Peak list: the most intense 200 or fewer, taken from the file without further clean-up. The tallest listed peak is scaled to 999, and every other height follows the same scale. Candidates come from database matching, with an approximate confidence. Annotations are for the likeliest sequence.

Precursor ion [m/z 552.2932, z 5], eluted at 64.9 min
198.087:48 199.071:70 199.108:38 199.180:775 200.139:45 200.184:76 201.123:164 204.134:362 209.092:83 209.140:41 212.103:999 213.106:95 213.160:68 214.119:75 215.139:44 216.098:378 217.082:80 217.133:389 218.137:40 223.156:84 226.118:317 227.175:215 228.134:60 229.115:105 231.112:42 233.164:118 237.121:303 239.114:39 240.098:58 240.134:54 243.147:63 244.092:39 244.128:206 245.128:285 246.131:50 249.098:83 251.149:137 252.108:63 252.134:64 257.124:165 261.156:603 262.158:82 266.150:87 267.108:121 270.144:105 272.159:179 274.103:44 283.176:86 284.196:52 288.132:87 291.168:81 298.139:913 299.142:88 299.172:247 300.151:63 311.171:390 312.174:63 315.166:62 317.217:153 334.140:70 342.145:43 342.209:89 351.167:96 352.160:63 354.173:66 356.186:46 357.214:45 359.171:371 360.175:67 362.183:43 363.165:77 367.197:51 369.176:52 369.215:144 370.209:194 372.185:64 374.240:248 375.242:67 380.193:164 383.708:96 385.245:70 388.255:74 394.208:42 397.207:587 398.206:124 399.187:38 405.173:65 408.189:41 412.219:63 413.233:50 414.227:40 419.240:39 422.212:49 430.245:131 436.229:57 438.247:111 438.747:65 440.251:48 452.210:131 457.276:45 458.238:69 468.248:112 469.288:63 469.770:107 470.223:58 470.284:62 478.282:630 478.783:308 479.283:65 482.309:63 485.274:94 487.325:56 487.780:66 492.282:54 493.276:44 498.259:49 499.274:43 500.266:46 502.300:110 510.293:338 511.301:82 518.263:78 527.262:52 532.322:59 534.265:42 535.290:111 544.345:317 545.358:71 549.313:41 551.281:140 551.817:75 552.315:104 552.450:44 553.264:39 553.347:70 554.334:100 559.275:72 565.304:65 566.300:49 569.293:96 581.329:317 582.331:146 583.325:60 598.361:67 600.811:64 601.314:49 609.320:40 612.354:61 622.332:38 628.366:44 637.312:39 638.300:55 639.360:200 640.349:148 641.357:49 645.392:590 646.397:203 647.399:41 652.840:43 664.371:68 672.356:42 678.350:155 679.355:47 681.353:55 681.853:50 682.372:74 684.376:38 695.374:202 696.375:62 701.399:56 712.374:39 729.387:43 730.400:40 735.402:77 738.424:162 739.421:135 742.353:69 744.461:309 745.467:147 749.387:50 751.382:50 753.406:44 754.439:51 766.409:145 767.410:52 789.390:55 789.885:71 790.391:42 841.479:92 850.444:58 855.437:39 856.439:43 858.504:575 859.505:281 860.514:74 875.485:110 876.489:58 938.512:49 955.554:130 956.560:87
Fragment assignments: 199.180 (a2+), 204.134 (y2+), 227.175 (b2+), 639.360 (y6+), 738.424 (y7+), 317.217 (y3+), 739.421 (y7+ isotope), 438.247 (y8++), 502.300 (y5+), 875.485 (y8+), 485.274 (y5-NH3+), 200.184 (a2+ isotope), 388.255 (y4+), 789.885 (y15++ isotope), 487.780 (y9++), 438.747 (y8++ isotope), 600.811 (y11-NH3++), 876.489 (y8+ isotope), 789.390 (y15++), 681.353 (y13++), 681.853 (y13++ isotope), 601.314 (y11-NH3++ isotope), 652.840 (y12++), 790.391 (y15++ 2nd isotope), 609.320 (y11++), 622.332 (y6-NH3+)
Putative IDs:
  LLSQFLEHLVSEGSQDVHVHNALGK (prob. 0.90)
Mods: none | Theoretical neutral mass: 2756.4246 Da | Matched intensity: 13% | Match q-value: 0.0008 | Measured neutral mass: 2756.430 Da

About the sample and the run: The digesting enzyme was trypsin. Fragmentation = HCD.